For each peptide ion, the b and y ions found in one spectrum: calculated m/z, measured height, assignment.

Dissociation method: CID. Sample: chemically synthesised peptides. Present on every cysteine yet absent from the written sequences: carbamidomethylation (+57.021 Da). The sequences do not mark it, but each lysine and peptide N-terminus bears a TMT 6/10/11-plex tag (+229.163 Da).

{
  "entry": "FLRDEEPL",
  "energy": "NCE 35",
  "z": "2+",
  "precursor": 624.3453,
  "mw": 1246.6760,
  "peak_list": [[229.155,13,"y2"],[377.239,3,"b1"],[381.229,35,"b4++"],[445.750,33,"b5++"],[487.240,1,"y4"],[490.323,4,"b2"],[510.272,100,"b6++"],[558.798,14,"b7++"],[602.267,5,"y5"],[646.424,1,"b3"],[758.368,2,"y6"],[761.451,4,"b4"],[871.452,4,"y7"],[890.493,3,"b5"],[1019.536,14,"b6"]]
}

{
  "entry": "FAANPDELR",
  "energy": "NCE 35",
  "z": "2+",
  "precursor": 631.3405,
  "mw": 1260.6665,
  "peak_list": [[288.203,65,"y2"],[377.239,26,"b1"],[417.246,70,"y3"],[448.276,28,"b2"],[519.313,31,"b3"],[532.273,2,"y4"],[633.356,15,"b4"],[730.409,5,"b5"],[743.368,10,"y6"],[814.405,17,"y7"],[845.435,100,"b6"],[885.442,35,"y8"],[974.478,69,"b7"],[1087.562,13,"b8"]]
}

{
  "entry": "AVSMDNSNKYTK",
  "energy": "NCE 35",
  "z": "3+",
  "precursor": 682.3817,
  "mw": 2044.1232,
  "peak_list": [[301.207,9,"b1"],[376.276,12,"y1"],[400.276,10,"b2"],[477.323,10,"y2"],[487.308,9,"b3"],[499.326,9,"y4++"],[556.347,7,"y5++"],[599.863,6,"y6++"],[618.348,16,"b4"],[640.387,16,"y3"],[656.885,100,"y7++"],[703.379,13,"b9++"],[714.398,7,"y8++"],[733.375,43,"b5"],[779.919,3,"y9++"],[784.911,10,"b10++"],[823.435,22,"y10++"],[847.418,3,"b6"],[872.969,25,"y11++"],[997.645,1,"y4"],[1048.493,3,"b8"]]
}

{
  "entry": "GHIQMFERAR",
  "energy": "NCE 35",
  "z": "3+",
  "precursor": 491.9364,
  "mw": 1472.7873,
  "peak_list": [[175.119,12,"y1"],[201.632,14,"y3++"],[212.629,2,"b2++"],[246.156,2,"y2"],[269.171,5,"b3++"],[333.200,47,"b4++"],[339.688,5,"y5++"],[398.720,100,"b5++"],[402.257,5,"y3"],[405.208,5,"y6++"],[424.251,30,"b2"],[469.237,12,"y7++"],[472.255,30,"b6++"],[525.779,9,"y8++"],[531.300,5,"y4"],[537.335,26,"b3"],[594.309,7,"y9++"],[614.827,19,"b8++"],[650.345,33,"b9++"],[665.393,7,"b4"],[678.368,16,"y5"],[796.434,7,"b5"],[809.409,5,"y6"],[1072.545,5,"b7"]]
}

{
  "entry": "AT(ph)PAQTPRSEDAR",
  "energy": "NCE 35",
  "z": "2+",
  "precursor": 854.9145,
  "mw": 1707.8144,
  "peak_list": [[246.156,21,"y2"],[301.207,5,"b1"],[361.183,8,"y3"],[415.709,2,"y7++"],[466.233,2,"y8++"],[482.221,20,"b2"],[530.263,4,"y9++"],[577.258,7,"y5"],[579.274,10,"b3"],[610.305,7,"b9++"],[614.307,14,"y11++"],[650.311,11,"b4"],[704.814,4,"y12++"],[732.340,9,"b11++"],[733.359,6,"y6"],[767.859,29,"b12++"],[778.370,27,"b5"],[830.411,58,"y7"],[931.459,31,"y8"],[1059.518,6,"y9"],[1132.571,4,"b8"],[1227.608,100,"y11"],[1348.646,5,"b10"],[1408.622,1,"y12"],[1463.673,61,"b11"],[1534.710,3,"b12"]]
}

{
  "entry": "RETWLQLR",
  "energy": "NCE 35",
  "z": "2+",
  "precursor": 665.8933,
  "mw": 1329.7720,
  "peak_list": [[386.271,60,"b1"],[416.262,13,"y3"],[458.266,20,"b5++"],[473.261,7,"y7++"],[515.314,33,"b2"],[522.295,47,"b6++"],[529.346,20,"y4"],[578.837,100,"b7++"],[616.362,67,"b3"],[715.425,27,"y5"],[802.441,13,"b4"],[816.473,47,"y6"],[915.525,20,"b5"],[945.515,73,"y7"],[1043.583,33,"b6"],[1156.668,100,"b7"]]
}

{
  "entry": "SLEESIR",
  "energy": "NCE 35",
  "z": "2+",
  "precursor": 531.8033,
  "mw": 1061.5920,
  "peak_list": [[175.119,29,"y1"],[288.203,6,"y2"],[317.202,15,"b1"],[375.235,86,"y3"],[430.286,24,"b2"],[504.278,73,"y4"],[559.329,87,"b3"],[633.320,9,"y5"],[688.371,100,"b4"],[746.404,18,"y6"],[775.404,79,"b5"],[888.488,40,"b6"]]
}

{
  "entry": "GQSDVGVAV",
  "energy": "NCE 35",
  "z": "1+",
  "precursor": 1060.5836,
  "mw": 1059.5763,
  "peak_list": [[415.250,5,"b2"],[502.282,5,"b3"],[617.309,98,"b4"],[716.378,36,"b5"],[773.399,56,"b6"],[872.468,100,"b7"],[943.505,74,"b8"]]
}

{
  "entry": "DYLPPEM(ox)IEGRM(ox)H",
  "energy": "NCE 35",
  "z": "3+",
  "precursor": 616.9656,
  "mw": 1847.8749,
  "peak_list": [[258.621,5,"y4++"],[345.197,15,"b1"],[379.684,5,"y6++"],[453.202,20,"y7++"],[508.260,60,"b2"],[516.235,30,"y4"],[517.723,10,"y8++"],[566.250,10,"y9++"],[621.345,100,"b3"],[645.277,40,"y5"],[671.318,5,"y11++"],[718.397,15,"b4"],[752.850,15,"y12++"],[758.361,30,"y6"],[773.892,20,"b11++"],[815.450,25,"b5"],[847.410,70,"b12++"],[905.397,10,"y7"],[944.493,25,"b6"],[1091.528,5,"b7"],[1131.492,5,"y9"]]
}

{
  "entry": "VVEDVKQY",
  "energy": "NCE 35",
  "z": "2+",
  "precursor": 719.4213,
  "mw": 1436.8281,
  "peak_list": [[329.239,46,"b1"],[428.307,22,"b2"],[441.250,1,"y5++"],[557.350,44,"b3"],[564.855,12,"b6++"],[628.884,99,"b7++"],[667.398,21,"y3"],[672.377,100,"b4"],[766.466,72,"y4"],[771.445,13,"b5"],[881.493,19,"y5"],[1010.536,16,"y6"],[1109.604,20,"y7"],[1128.703,1,"b6"]]
}

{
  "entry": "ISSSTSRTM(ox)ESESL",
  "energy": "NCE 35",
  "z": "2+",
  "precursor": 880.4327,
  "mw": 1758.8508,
  "peak_list": [[663.332,50,"b10++"],[771.369,100,"b12++"],[792.430,25,"b6"],[814.885,50,"b13++"],[1417.611,25,"y13"]]
}